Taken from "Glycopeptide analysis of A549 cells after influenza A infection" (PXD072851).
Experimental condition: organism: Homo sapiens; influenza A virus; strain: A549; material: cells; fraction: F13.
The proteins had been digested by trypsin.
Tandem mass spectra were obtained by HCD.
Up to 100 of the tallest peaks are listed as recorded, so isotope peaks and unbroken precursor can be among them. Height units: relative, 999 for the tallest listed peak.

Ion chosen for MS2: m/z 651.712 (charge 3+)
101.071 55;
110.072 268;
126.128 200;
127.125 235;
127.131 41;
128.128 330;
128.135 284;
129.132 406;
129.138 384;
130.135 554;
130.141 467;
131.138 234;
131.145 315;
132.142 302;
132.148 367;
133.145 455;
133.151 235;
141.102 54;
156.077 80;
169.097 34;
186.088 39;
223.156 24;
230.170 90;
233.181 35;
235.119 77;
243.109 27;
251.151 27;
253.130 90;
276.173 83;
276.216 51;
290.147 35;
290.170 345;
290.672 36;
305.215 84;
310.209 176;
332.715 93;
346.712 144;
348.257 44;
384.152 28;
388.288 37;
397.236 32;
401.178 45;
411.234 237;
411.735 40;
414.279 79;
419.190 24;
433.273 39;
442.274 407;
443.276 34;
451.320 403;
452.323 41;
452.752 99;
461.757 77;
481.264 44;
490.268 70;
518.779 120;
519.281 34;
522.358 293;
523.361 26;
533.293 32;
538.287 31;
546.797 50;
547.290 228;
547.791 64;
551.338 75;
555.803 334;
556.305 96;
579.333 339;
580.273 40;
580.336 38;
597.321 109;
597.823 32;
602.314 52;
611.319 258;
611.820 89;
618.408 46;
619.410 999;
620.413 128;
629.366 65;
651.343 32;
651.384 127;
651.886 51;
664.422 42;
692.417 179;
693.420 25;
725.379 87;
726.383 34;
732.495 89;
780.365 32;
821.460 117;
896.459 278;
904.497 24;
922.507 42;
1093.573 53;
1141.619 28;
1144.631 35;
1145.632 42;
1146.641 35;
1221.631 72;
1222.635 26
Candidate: (tmtpro)-HHIETGGGQLPAK(tmtpro) - high
Chemical formula: C74[13C]14H143N21[15N]4O24 | Intensity explained: 82% | Residues whose order the peaks leave open: none
Peak identities: 101.071 is immonium Q | 110.072 is immonium H | 126.128 is reporter | 127.125 is reporter | 127.131 is reporter | 128.128 is reporter | 128.135 is reporter | 129.132 is reporter | 129.138 is reporter | 130.135 is reporter | 130.141 is reporter | 131.138 is reporter | 131.145 is reporter | 132.142 is reporter | 132.148 is reporter | 133.145 is reporter | 133.151 is reporter | 141.102 is internal PA-CO | 169.097 is internal PA | 186.088 is internal GQ | 223.156 is internal HI-CO | 243.109 is internal GGQ | 251.151 is internal HI | 290.170 is b2 2+ | 290.672 is b2 2+ 13C | 305.215 is whole tag | 310.209 is y3 2+ | 346.712 is b3 2+ | 411.234 is b4 2+ | 411.735 is b4 2+ 13C | 414.279 is a1 | 442.274 is b1 | 443.276 is b1 13C | 451.320 is y1 | 452.323 is y1 13C | 452.752 is b5-H2O 2+ | 461.757 is b5 2+ | 481.264 is b6-H2O 2+ | 490.268 is b6 2+ | 518.779 is b7 2+ | 519.281 is b7 2+ 13C | 522.358 is y2 | 523.361 is y2 13C | 538.287 is b8-H2O 2+ | 547.290 is b8 2+ | 547.791 is b8 2+ 13C | 551.338 is a2 | 579.333 is b2 | 580.336 is b2 13C | 602.314 is b9-H2O 2+ | 611.319 is b9 2+ | 611.820 is b9 2+ 13C | 619.410 is y3 | 620.413 is y3 13C | 664.422 is a3 | 692.417 is b3 | 693.420 is b3 13C | 732.495 is y4 | 821.460 is b4 | 904.497 is b5-H2O | 922.507 is b5 | 1093.573 is b8 | 1221.631 is b9 | 1222.635 is b9 13C